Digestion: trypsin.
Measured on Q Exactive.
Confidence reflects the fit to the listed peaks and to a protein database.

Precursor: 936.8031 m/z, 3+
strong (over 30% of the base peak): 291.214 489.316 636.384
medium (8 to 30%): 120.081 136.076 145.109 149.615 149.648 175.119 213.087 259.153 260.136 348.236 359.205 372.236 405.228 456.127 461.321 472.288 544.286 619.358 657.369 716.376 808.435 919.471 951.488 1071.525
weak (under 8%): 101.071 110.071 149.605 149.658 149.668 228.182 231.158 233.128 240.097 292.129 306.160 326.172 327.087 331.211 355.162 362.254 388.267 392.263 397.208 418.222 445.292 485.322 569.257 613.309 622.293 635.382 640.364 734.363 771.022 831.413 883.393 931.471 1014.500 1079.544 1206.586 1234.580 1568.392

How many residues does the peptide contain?
24 residues in total.

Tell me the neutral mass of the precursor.
2807.387 Da = 3 × (m/z − 1.00728).

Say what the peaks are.
y1	291.214
b1	259.153
tag ion	145.109
b4	544.286
imm Y	136.076
y7	951.488
y2	348.236
b5	657.369
y3	461.321
b9	1071.525
b2	372.236
internal PDI	326.172
b10	1234.580
a10	1206.586
y9	1079.544
b8	1014.500
internal PDIA	397.208
a1	231.158
y2-NH3	331.211
imm Q	101.071

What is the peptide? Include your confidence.
[iTRAQ4plex]-NIGDINQDGYPDIAVGAPYDDLGK[iTRAQ4plex] (confidence 99%)

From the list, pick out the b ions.
b1, b2, b4, b5, b8, b9 and b10.

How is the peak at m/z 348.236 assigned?
m/z: 348.236 | Ion: y2 | Description: the last 2 residues (GK), charge 1+

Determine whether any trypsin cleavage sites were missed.
Zero.

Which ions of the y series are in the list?
y1, y2, y3, y7 and y9.